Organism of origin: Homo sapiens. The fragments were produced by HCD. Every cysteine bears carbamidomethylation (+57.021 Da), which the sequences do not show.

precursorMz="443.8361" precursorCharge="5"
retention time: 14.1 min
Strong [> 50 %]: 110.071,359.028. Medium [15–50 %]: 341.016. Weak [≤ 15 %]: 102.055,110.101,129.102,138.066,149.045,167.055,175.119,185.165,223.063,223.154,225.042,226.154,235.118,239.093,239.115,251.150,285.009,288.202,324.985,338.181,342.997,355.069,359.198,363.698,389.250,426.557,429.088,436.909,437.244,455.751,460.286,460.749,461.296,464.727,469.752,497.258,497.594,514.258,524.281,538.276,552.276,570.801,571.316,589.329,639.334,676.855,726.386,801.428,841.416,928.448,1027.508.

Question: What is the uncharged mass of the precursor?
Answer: 2214.144 Da [(m/z − 1.00728) × 5].

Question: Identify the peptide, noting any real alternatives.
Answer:
1. HPKTHVTHHLVSDHEATLR	high, 99%

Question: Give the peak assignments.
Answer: 110.07 immonium H, 460.29 y4, 589.33 y5, 175.12 y1, 389.25 y3, 363.70 y6^2, 469.75 b8^2, 102.06 immonium E, 514.26 y9^2, 235.12 b2, 928.45 y8, 464.73 y8^2, 726.39 y6, 288.20 y2, 571.32 y5-H2O, 538.28 b9^2, 497.59 b13^3 isotope, 460.75 b8-H2O^2, 1027.51 y9, 801.43 b7, 639.33 y11^2, 570.80 y10^2, 426.56 y11^3, 841.42 y7, 338.18 int. THV, 497.26 b13^3

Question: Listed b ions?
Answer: b2, b7, b8, b9 and b13.

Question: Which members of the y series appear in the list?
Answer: y1, y2, y3, y4, y5, y6, y7, y8, y9, y10 and y11.